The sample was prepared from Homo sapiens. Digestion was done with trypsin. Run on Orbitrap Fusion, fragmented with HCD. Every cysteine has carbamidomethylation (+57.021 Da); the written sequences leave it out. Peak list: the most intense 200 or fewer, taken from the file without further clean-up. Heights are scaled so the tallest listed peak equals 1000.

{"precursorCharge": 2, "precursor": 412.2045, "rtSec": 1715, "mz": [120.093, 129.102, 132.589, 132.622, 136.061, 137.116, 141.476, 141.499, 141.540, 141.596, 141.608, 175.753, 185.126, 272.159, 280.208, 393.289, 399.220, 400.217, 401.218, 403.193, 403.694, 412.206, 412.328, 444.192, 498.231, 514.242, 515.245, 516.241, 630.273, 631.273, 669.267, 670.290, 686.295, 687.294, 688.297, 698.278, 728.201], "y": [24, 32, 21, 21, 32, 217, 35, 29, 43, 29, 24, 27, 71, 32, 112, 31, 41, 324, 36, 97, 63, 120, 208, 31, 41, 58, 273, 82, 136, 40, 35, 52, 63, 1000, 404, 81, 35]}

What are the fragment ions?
{"185.13": "y1", "272.16": "y2", "400.22": "y3", "401.22": "y3 M+1", "412.21": "precursor 2+", "515.25": "y4", "630.27": "y5", "631.27": "y5 M+1", "687.29": "y6", "688.30": "y6 M+1"}

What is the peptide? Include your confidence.
1. K[Label:13C(6)15N(2)]GDDQSR[Label:13C(6)15N(4)] - 99%

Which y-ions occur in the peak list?
y1, y2, y3, y4, y5 and y6.